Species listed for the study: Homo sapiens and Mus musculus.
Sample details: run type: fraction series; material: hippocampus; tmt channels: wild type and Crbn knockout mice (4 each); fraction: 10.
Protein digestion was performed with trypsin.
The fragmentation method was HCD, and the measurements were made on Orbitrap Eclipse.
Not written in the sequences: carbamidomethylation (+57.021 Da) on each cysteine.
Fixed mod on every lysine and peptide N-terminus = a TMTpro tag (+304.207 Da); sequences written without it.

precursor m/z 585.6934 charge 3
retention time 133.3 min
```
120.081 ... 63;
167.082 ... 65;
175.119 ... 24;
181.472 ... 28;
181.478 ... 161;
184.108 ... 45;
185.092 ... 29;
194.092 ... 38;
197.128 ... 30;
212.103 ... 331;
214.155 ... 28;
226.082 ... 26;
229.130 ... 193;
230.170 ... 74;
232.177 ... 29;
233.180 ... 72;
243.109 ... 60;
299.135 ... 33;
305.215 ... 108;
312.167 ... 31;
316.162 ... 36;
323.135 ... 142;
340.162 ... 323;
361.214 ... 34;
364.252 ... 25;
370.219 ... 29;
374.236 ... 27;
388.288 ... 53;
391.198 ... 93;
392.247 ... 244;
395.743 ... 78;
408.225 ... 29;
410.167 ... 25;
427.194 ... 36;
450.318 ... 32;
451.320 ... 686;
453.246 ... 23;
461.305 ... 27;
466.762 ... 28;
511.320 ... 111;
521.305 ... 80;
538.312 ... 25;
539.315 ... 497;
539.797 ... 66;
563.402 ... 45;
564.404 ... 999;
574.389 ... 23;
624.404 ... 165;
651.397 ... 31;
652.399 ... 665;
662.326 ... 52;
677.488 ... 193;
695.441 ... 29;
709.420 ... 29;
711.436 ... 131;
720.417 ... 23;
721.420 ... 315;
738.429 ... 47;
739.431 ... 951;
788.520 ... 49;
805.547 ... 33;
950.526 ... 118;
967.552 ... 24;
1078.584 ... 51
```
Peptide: SFLSPNQILK [99%]
Monoisotopic mass: 1754.0588 Da | Mass error: -0.2 ppm | Matched intensity: 78% | Bonds covered: 8 of 9 | Observed mass: 1754.058 Da
Fragment assignments:
```
120.081 ... 63 imm. F;
167.082 ... 65 SP-18 internal;
175.119 ... 24 ?;
181.472 ... 28 ?;
181.478 ... 161 ?;
184.108 ... 45 PN-28 internal;
185.092 ... 29 SP internal;
194.092 ... 38 ?;
197.128 ... 30 ?;
212.103 ... 331 PN internal;
214.155 ... 28 ?;
226.082 ... 26 ?;
229.130 ... 193 ?;
230.170 ... 74 ?;
232.177 ... 29 ?;
233.180 ... 72 ?;
243.109 ... 60 NQ internal;
299.135 ... 33 SPN internal;
305.215 ... 108 tag ion;
312.167 ... 31 ?;
316.162 ... 36 ?;
323.135 ... 142 ?;
340.162 ... 323 PNQ internal;
361.214 ... 34 ?;
364.252 ... 25 a1;
370.219 ... 29 ?;
374.236 ... 27 ?;
388.288 ... 53 ?;
391.198 ... 93 ?;
392.247 ... 244 b1;
395.743 ... 78 ?;
408.225 ... 29 ?;
410.167 ... 25 ?;
427.194 ... 36 SPNQ internal;
450.318 ... 32 ?;
451.320 ... 686 y1;
453.246 ... 23 PNQI internal;
461.305 ... 27 ?;
466.762 ... 28 ?;
511.320 ... 111 a2;
521.305 ... 80 b2-18;
538.312 ... 25 ?;
539.315 ... 497 b2;
539.797 ... 66 ?;
563.402 ... 45 ?;
564.404 ... 999 y2;
574.389 ... 23 ?;
624.404 ... 165 a3;
651.397 ... 31 ?;
652.399 ... 665 b3;
662.326 ... 52 ?;
677.488 ... 193 y3;
695.441 ... 29 ?;
709.420 ... 29 ?;
711.436 ... 131 a4;
720.417 ... 23 ?;
721.420 ... 315 b4-18;
738.429 ... 47 ?;
739.431 ... 951 b4;
788.520 ... 49 y4-17;
805.547 ... 33 y4;
950.526 ... 118 b6;
967.552 ... 24 ?;
1078.584 ... 51 b7
```